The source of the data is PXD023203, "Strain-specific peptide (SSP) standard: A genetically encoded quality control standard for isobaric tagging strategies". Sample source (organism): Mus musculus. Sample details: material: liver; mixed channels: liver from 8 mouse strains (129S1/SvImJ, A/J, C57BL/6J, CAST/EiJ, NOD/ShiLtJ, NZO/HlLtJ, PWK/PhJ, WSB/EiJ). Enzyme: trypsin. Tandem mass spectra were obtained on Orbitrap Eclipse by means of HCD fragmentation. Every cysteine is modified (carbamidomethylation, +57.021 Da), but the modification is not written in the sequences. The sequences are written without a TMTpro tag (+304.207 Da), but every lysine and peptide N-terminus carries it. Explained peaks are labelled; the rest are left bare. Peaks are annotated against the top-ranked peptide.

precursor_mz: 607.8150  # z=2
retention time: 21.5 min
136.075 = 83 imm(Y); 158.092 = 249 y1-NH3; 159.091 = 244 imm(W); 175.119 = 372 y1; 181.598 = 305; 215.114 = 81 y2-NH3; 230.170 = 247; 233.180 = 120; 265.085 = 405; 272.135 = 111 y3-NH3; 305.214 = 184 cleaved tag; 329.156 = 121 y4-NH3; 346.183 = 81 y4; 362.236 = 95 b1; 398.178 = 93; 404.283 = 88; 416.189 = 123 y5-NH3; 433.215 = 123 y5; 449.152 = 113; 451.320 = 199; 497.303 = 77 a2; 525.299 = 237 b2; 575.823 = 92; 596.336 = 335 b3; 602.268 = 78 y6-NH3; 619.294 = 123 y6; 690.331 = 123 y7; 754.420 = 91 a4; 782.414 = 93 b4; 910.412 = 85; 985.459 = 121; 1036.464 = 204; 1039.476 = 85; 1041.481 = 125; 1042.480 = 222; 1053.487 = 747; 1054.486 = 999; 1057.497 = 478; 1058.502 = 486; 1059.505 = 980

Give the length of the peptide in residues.
9 residues.

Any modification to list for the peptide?
Nope.

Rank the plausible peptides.
GYAWSGGGR
Probability: 99%
Lower-ranked matches: none

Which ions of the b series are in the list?
b1, b2, b3 and b4.

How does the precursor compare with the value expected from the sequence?
The theoretical m/z is 607.8155, which gives an error of -0.8 ppm.